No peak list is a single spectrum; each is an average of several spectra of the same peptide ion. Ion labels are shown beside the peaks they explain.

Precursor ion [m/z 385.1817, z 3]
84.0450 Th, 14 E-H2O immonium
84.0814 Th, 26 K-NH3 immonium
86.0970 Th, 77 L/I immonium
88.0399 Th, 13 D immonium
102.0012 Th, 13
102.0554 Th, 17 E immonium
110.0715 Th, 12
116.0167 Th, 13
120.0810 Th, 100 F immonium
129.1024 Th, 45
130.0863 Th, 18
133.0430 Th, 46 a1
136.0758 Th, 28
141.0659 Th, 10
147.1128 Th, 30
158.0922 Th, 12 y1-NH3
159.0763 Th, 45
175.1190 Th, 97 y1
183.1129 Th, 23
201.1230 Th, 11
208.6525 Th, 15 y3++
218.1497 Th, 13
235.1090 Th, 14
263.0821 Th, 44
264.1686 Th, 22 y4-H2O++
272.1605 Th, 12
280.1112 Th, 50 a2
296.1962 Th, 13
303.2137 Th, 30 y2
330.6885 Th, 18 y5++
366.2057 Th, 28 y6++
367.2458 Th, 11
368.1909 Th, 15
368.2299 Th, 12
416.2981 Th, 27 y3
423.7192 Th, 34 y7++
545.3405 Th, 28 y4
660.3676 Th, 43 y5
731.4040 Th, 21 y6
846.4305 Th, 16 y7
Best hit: C[Carbamidomethyl]FDADELKR
Probability: 0.99
Modifications: carbamidomethylation on C1
Theoretical neutral mass: 1152.5234 Da
Intensity explained: 66%
Source protein: Glycerophosphodiester phosphodiesterase, periplasmic (glpQ, P09394)
Protein positions: 209-217
Species: Escherichia coli
Residues whose order the peaks leave open: C1-F2

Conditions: Sampled organism(s): Escherichia coli. MS/MS fragmentation: HCD.